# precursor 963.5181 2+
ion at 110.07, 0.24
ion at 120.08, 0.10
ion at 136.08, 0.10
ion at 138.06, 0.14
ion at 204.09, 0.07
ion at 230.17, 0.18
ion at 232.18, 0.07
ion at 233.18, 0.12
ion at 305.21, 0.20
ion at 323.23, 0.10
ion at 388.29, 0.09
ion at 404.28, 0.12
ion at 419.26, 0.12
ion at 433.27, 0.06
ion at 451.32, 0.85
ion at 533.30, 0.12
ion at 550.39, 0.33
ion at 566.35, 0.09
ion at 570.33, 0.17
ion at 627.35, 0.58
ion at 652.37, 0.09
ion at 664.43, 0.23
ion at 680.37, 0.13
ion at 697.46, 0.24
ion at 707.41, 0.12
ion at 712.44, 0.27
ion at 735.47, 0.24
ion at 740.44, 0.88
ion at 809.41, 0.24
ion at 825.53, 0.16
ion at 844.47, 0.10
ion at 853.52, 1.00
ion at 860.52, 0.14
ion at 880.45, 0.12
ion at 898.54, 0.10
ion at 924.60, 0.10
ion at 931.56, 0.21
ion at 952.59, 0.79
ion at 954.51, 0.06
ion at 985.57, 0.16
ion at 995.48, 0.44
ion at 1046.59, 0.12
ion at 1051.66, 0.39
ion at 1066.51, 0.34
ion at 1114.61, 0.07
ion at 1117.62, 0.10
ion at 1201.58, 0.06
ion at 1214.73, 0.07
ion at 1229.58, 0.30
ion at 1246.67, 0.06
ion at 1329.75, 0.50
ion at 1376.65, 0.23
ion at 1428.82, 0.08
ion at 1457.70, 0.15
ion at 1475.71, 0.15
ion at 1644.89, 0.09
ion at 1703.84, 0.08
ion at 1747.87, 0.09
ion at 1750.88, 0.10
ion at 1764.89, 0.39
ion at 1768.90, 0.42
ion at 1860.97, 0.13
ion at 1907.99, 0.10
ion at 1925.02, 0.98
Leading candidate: [+304.2071]-NNFEADAYFVK[+304.2071]
Est. probability: 99%
Modifications: a TMTpro tag on the N-terminus and a TMTpro tag on K11 | Chemical formula: C77[13C]14H134N16[15N]4O25 | Error: +1.9 ppm | Share of listed intensity explained: 34% | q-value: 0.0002 | Source protein: T-cell immunomodulatory protein (Itfg1, Q8R4E1) | Residues: 429-439 | Residues whose order the peaks leave open: none
Labelled peaks: 120.08: F immonium, 136.08: Y immonium, 305.21: intact tag, 419.26: b1, 451.32: y1, 533.30: b2, 550.39: y2, 652.37: a3, 680.37: b3, 697.46: y3, 809.41: b4, 860.52: y4, 880.45: b5, 931.56: y5, 954.51: precursor-H2O 2+, 995.48: b6, 1046.59: y6, 1066.51: b7, 1117.62: y7, 1201.58: a8, 1229.58: b8, 1246.67: y8, 1376.65: b9, 1457.70: b10-H2O, 1475.71: b10
Looks chimeric with: [+304.2071]-GAHGIIVVYDVTDQESYANVK[+304.2071] (3+, m/z 962.85): 433.27: b2, 570.33: b3, 627.35: b4, 664.43: y3, 735.47: y4, 740.44: b5, 853.52: b6, 898.54: y5, 952.59: b7, 985.57: y6, 1051.66: b8, 1114.61: y7, 1214.73: b9, 1329.75: b10, 1428.82: b11, 1644.89: b13

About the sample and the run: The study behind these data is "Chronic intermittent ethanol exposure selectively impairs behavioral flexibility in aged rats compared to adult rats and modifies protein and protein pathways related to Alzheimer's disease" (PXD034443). The sample comes from Rattus norvegicus. Sample details: material: hippocampus; time: aged (70 weeks old at start); tmt mix: ethanol gavage and water gavage rats; fraction: 1. The enzyme used for digestion was trypsin. Analysis was carried out on Q Exactive HF.